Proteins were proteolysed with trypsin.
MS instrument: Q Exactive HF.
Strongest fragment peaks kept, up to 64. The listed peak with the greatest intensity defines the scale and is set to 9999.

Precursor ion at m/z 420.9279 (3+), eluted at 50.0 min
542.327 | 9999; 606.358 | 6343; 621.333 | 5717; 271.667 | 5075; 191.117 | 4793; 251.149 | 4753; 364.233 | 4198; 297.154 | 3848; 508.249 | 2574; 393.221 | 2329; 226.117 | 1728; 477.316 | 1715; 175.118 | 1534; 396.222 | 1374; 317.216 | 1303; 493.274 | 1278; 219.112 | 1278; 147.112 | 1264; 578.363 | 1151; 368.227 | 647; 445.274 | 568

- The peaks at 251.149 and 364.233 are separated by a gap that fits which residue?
  The observed gap, 113.084, agrees with the residue mass of leucine or isoleucine (L/I), 113.084.

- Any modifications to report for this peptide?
  None.

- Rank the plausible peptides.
  LHLLEIPQAVK - 99%

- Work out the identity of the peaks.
  147.112 = y1 | 226.117 = int(PQ) | 251.149 = b2 | 271.667 = y5++ | 297.154 = int(PQA) | 317.216 = y3 | 364.233 = b3 | 396.222 = int(PQAV) | 445.274 = y4 | 477.316 = b4 | 493.274 = int(HLLE) | 542.327 = y5 | 578.363 = a5 | 606.358 = b5

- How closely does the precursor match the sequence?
  Calculated m/z: 420.9273; error: +1.4 ppm.

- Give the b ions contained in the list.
  b2, b3, b4 and b5.